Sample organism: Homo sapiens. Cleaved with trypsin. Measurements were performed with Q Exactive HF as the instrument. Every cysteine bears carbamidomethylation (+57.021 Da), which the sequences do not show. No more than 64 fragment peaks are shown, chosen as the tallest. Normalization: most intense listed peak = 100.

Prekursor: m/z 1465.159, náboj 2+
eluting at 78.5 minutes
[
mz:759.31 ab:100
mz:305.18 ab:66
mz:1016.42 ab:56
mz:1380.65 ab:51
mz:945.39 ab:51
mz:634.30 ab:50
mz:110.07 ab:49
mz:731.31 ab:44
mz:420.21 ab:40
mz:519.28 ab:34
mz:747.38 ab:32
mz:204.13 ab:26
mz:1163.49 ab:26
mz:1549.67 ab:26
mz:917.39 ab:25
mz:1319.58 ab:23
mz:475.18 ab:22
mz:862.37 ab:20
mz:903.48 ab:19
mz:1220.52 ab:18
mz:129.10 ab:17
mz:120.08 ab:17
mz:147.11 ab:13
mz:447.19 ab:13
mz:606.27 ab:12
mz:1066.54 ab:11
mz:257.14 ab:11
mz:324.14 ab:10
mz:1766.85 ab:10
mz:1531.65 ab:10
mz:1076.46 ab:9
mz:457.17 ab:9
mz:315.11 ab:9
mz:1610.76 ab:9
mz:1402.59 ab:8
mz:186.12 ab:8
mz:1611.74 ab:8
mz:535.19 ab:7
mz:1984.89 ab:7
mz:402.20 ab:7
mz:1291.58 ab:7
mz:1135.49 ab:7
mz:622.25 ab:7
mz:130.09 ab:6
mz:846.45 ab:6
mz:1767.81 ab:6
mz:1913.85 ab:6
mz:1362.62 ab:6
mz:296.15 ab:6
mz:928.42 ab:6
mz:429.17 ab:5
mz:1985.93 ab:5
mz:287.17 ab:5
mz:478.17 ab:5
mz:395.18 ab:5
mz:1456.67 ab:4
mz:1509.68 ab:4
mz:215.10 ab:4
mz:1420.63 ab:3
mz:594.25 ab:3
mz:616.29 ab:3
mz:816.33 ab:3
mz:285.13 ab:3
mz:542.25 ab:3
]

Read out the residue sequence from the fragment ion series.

The uncharged mass of the precursor at m/z 1465.159 (2+) is 2928.303 Da.

y ladder, read from the C-terminal end, beginning with water plus a proton (19.018):
y1 147.11: +128.09 = K
y2 204.13: +57.02 = G
y3 305.18: +101.05 = T
y4 420.21: +115.03 = D
y5 519.28: +99.07 = V
y6 634.30: +115.02 = D
y7 747.38: +113.08 = L/I
y8 846.45: +99.07 = V
y9 903.48: +57.03 = G
y10 1066.54: +163.06 = Y
y 1380.65: +314.11 = a stretch that the mass alone does not identify
y 1509.68: +129.03 = E
From the last y ion to the whole peptide (MH+): 1419.63 = a stretch that the mass alone does not identify

With a proton (1.007) as the starting point, the b ladder from the N-terminus reads:
b 475.18: +474.17 = a stretch that the mass alone does not identify
b 622.25: +147.07 = F
b 759.31: +137.06 = H
b 945.39: +186.08 = W
b 1016.42: +71.03 = A
b 1163.49: +147.07 = F
b 1220.52: +57.03 = G
b 1319.58: +99.06 = V
b 1420.63: +101.05 = T
b 1549.67: +129.04 = E

The steps fix [474.17]FHWAFGVTE[314.11]YGVLDVDTGK, where a mass stands for residues that they leave open. I and L are not distinguished.

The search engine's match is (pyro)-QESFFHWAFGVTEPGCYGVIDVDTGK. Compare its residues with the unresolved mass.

474.17 = (pyro)-QESF (calculated 474.175)
314.11 = PGC(cam) (calculated 314.105)
Peptide mass: 2928.306 Da (calculated).

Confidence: 0.99
Explained peaks: 110.07: imm. H, 120.08: imm. F, 129.10: y1-H2O, 130.09: y1-NH3, 147.11: y1, 186.12: y2-H2O, 204.13: y2, 215.10: internal DV, 257.14: internal FH-CO, 285.13: internal FH, 287.17: y3-H2O, 296.15: internal HW-CO, 305.18: y3, 315.11: internal PGC, 324.14: internal HW, 395.18: internal HWA, 402.20: y4-H2O, 420.21: y4, 447.19: a4, 457.17: b4-H2O, 475.18: b4, 478.17: internal PGCY, 519.28: y5, 535.19: internal PGCYG, 542.25: internal FHWA, 616.29: y6-H2O, 622.25: b5, 634.30: y6, 731.31: a6, 747.38: y7, 759.31: b6, 846.45: y8, 903.48: y9, 917.39: a7, 945.39: b7, 1016.42: b8, 1066.54: y10, 1135.49: a9, 1163.49: b9, 1220.52: b10, 1319.58: b11, 1362.62: y13-H2O, 1380.65: y13, 1420.63: b12, 1509.68: y14, 1531.65: b13-H2O, 1549.67: b13